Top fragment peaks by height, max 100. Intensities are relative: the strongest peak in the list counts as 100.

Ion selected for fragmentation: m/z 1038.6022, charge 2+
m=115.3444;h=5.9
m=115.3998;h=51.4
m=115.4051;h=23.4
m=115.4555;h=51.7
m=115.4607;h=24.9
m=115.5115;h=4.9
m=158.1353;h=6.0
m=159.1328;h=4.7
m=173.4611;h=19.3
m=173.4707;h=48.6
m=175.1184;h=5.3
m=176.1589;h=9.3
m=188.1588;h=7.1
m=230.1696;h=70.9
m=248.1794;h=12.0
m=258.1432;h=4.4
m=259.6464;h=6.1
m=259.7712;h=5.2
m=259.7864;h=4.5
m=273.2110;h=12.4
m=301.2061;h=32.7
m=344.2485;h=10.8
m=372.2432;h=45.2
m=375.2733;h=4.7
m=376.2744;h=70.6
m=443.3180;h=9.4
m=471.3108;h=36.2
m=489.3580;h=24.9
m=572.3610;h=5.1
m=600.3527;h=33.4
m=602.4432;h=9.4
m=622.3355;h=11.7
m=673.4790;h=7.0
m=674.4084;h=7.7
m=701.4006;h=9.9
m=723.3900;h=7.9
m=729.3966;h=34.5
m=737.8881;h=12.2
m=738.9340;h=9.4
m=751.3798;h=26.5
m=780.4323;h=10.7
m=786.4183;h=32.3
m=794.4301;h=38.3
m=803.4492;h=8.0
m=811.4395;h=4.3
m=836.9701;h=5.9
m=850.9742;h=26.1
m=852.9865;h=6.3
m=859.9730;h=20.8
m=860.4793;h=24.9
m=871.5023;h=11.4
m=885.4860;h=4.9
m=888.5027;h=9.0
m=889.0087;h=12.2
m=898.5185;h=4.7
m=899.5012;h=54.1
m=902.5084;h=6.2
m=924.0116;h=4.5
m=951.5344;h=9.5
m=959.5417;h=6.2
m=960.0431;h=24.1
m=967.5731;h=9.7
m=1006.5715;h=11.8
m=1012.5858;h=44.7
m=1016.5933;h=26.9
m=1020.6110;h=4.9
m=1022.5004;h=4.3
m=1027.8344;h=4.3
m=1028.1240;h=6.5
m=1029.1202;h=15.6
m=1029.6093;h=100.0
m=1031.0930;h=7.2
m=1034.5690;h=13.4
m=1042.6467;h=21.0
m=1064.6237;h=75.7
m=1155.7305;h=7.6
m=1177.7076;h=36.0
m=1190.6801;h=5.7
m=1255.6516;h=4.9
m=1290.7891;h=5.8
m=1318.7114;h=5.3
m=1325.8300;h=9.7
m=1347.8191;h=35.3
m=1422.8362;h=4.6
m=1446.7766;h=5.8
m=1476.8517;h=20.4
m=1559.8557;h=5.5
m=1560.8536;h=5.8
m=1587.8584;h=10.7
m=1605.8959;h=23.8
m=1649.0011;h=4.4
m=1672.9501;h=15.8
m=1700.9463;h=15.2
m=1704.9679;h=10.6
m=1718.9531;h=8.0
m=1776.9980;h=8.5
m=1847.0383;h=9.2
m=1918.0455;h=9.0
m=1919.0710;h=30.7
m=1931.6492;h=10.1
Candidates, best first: unknown
Observed mass: 2075.190 Da

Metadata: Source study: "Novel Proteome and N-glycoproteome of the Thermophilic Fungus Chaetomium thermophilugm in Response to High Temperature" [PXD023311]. Material from Thermochaetoides thermophila was analysed. Proteolytic enzyme: trypsin. Spectra were recorded on Q Exactive Plus using HCD fragmentation.